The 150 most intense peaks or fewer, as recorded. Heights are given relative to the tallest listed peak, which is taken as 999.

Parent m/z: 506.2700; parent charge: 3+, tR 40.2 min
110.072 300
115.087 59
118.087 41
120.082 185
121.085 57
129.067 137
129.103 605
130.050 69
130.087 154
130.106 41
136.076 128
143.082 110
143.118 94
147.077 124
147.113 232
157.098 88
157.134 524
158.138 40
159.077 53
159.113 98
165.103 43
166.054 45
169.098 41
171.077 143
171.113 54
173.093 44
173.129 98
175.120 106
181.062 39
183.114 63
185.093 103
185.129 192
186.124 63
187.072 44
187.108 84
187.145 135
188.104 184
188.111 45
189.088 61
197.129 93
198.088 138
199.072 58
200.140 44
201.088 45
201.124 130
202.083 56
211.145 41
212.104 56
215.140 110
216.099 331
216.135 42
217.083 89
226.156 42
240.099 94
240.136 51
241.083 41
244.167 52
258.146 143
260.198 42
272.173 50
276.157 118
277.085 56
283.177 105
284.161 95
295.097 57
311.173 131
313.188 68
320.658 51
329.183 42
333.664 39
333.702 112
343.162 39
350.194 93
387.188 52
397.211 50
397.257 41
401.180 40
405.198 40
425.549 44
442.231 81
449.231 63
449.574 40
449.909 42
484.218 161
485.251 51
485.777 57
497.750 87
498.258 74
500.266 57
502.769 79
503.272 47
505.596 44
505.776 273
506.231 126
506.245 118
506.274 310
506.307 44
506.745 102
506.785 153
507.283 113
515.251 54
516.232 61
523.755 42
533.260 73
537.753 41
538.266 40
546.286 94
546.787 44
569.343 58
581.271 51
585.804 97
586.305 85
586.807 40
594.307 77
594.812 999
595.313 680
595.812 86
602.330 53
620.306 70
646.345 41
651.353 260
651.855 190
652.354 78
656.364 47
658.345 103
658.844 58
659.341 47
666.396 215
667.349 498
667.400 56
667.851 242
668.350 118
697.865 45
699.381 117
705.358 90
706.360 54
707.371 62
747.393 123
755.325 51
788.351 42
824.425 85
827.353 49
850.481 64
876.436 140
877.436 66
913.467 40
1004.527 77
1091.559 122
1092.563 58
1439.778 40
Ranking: {"NTLPSKETIEQEK": "almost certain, 99%"}
Modified residues: none | Elemental formula: C64H109N17O25 | Calculated mass: 1515.7781 Da | Mass error: +6.7 ppm | Share of listed intensity explained: 38% | Cleavages seen: 10 of 12
Marked peaks: 594.81 [y10 2+], 595.31 [y10 2+ isotope], 129.10 [y1-H2O], 216.10 [b2], 651.35 [y11 2+], 147.11 [y1], 651.86 [y11 2+ isotope], 188.10 [a2], 130.09 [y1-NH3], 258.15 [y2-H2O], 876.44 [y7], 198.09 [b2-H2O], 311.17 [b3-H2O], 747.39 [y6], 1091.56 [y9], 276.16 [y2], 585.80 [y10-H2O 2+], 546.29 [y9 2+], 595.81 [y10 2+ 2nd isotope], 586.31 [y10-H2O 2+ isotope], 442.23 [int(PSKE)], 502.77 [y8 2+], 652.35 [y11 2+ 2nd isotope], 1004.53 [y8], 533.26 [y4], 313.19 [int(PSK)], 877.44 [y7 isotope], 516.23 [y4-NH3], 199.07 [b2-NH3], 1092.56 [y9 isotope], 500.27 [parent-H2O 3+], 515.25 [y4-H2O], 387.19 [y3-NH3], 656.36 [int(PSKETI)], 503.27 [y8 2+ isotope], 546.79 [y9 2+ isotope], 329.18 [b3], 646.35 [y5], 130.11 [y1-H2O isotope], 586.81 [y10-H2O 2+ 2nd isotope]

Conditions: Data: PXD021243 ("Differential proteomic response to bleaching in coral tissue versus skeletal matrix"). The study compares how the proteome of coral tissue and skeletal matrix of Montipora capitata responds to thermal bleaching. Colonies were split into clonal halves kept at ambient (about 25 °C) or raised (about 30 °C) temperature. The runs deposited here are skeletal matrix samples from non-bleached corals. Experimental condition: organism: Montipora capitata; material: skeletal matrix; treatment: non-bleached. The protease used was trypsin. Peptides were fragmented with HCD and the spectra were recorded on Q Exactive.